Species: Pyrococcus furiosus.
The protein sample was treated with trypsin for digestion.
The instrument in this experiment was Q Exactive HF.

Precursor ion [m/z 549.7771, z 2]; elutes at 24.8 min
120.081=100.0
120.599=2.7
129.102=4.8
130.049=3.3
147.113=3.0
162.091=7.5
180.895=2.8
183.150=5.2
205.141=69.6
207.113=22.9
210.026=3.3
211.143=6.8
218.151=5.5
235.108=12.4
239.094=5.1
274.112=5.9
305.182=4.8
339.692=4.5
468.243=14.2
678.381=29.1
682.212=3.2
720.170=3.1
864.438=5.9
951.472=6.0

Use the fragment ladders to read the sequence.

Precursor: m/z 549.7771; charge: 2+; neutral mass: 1097.540 Da.

For the y series, read from the C-terminus and start from water plus a proton (19.018):
y1 147.113: +128.095 = K
y2 218.151: +71.038 = A
y3 305.182: +87.031 = S
y4 468.243: +163.061 = Y
y6 678.381: +210.138 = perhaps L/I + P (order unknown)
y8 864.438: +186.057 = perhaps A + D, or E + G (order unknown)
y9 951.472: +87.034 = S
Last y ion to MH+: 147.07 = F

Putting the steps together: FS<186.057><210.138>YSAK. This is not a full sequence.

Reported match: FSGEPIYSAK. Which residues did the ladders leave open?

GE weighs 186.064, for the gap of 186.057.
PI weighs 210.137, for the gap of 210.138.
Total: 1097.539 Da calculated, 1097.540 Da from the precursor.

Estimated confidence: 0.99
Ions assigned: {"imm F": 120.08, "y1-H2O+": 129.10, "y1+": 147.11, "int PI-CO": 183.15, "a2+": 207.11, "int PI": 211.14, "y2+": 218.15, "b2+": 235.11, "y3+": 305.18, "y6++": 339.69, "y4+": 468.24, "y6+": 678.38, "y8+": 864.44, "y9+": 951.47}